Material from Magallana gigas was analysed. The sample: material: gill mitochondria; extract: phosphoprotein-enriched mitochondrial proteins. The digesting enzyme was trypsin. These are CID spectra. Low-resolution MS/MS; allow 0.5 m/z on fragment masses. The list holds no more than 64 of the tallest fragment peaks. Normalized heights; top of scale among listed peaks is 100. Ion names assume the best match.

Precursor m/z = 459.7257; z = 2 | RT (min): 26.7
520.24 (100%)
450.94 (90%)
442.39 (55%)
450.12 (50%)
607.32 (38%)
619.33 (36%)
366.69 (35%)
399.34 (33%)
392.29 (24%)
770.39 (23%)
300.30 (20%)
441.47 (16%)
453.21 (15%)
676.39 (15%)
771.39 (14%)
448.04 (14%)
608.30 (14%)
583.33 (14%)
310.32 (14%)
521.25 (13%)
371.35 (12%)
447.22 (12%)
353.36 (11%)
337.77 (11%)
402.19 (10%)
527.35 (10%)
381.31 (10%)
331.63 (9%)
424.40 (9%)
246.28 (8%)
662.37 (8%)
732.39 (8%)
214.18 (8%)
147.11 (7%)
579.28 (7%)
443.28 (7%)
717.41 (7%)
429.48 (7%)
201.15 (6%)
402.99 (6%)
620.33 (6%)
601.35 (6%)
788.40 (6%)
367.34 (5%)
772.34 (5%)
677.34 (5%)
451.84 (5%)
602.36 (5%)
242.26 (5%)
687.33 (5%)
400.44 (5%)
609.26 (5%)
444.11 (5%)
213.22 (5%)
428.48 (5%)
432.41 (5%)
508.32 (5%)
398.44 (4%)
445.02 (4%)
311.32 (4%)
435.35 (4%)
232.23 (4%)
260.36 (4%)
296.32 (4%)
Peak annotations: 232.23 y2 +GR, 392.29 y3 +C(+57.02), 520.24 y4 +Q, 619.33 y5 +V, 310.32 y5++, 732.39 y6 +L, 366.69 y6++, 424.40 y7++ +D, 300.30 b3 +ADL, 399.34 b4 +V, 527.35 b5 +Q, 687.33 b6 +C(+57.02), 214.18 y2-H2O, 601.35 y5-H2O, 381.31 b4-H2O, 371.35 a4, 450.94 prec-H2O++, 400.44 b4 isotope, 521.25 y4 isotope, 620.33 y5 isotope
Likeliest peptide: ADLVQC(+57.02)GR
Certainty: very high
Mods: carbamidomethylation on C6
Elemental formula: C36H63N13O13S
Monoisotopic mass: 917.4389 Da
Mass error: -2.2 ppm
Residues the ladder does not order: G7-R8